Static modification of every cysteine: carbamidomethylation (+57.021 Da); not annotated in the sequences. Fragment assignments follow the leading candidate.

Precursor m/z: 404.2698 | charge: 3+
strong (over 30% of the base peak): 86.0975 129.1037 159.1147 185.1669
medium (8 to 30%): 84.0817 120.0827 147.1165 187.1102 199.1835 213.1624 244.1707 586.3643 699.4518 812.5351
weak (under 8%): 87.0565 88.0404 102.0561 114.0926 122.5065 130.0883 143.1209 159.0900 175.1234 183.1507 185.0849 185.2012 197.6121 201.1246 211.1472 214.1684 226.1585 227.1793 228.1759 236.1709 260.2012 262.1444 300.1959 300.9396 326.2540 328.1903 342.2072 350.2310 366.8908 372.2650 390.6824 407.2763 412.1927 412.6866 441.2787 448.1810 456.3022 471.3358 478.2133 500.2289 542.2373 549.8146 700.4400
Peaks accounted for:
147.1165	y1 +K
244.1707	y2 +P
372.2650	y3 +K
471.3358	y4 +V
236.1709	y4²⁺
586.3643	y5 +D
699.4518	y6 +I
350.2310	y6²⁺
812.5351	y7 +I
456.3022	y8²⁺ +V
187.1102	b2 +SV
300.1959	b3 +L
129.1037	y1-H2O
130.0883	y1-NH3
226.1585	y2-H2O
159.1147	a2
185.1669	int(VL-CO)
199.1835	int(II-CO)
213.1624	int(VL)
227.1793	int(II)
228.1759	int(VK)
328.1903	int(IDV)
342.2072	int(IID)
441.2787	int(VIID)
84.0817	K-NH3 immonium
86.0975	L/I immonium
88.0404	D immonium
214.1684	int(VL) isotope
Likeliest peptide: SVLVIIDVKPK - very high
Mods: none; Molecular formula: C57H103N13O15; Calculated monoisotopic mass: 1209.7697 Da; Precursor mass error: +14.8 ppm; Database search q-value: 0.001; Source protein: 26S proteasome non-ATPase regulatory subunit 7 (PSMD7, P51665); Precursor neutral mass: 1209.788 Da; Residues the ladder does not order: S1-V2

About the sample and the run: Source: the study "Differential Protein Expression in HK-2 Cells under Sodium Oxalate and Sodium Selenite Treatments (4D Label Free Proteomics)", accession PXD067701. Organism(s): Homo sapiens. Sample conditions: strain: HK-2; material: cells; treatment: sodium oxalate. The digestion used trypsin. Setup: Q Exactive, HCD.